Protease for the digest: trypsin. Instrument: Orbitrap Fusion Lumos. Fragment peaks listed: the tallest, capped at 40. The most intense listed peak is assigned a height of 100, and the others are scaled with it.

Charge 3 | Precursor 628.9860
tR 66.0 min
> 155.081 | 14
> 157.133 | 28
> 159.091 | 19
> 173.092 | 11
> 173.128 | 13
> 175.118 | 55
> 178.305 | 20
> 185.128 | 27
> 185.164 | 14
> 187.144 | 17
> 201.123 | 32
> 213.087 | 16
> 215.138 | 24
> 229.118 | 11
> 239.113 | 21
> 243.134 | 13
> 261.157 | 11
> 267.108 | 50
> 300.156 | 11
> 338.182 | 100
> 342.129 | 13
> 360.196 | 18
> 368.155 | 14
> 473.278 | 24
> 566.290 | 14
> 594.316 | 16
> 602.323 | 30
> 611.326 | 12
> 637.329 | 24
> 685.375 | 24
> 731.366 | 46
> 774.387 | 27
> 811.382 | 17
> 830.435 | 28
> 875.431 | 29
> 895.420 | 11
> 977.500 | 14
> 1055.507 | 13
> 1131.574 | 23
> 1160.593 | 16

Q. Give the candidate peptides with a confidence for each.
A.
1. ALDPDEIGPFVEELANR (very strong, 99%)

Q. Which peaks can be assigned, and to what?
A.
a2: 157.133
y1: 175.118
b2: 185.128
b3: 300.156
internal PDE: 342.129
y3: 360.196
y4: 473.278
y10(2+): 566.290
y5: 602.323
y6: 731.366
b8: 811.382
y7: 830.435
y8: 977.500
b10: 1055.507
y10: 1131.574

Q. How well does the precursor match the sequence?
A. Calculated m/z 628.9828 implies an error of +5.1 ppm.

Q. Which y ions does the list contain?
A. y1, y3, y4, y5, y6, y7, y8 and y10.

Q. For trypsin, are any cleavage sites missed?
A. No missed sites.

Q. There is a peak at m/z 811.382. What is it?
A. You are looking at b8 at m/z 811.382, which corresponds to the first 8 residues (ALDPDEIG), charge 1+.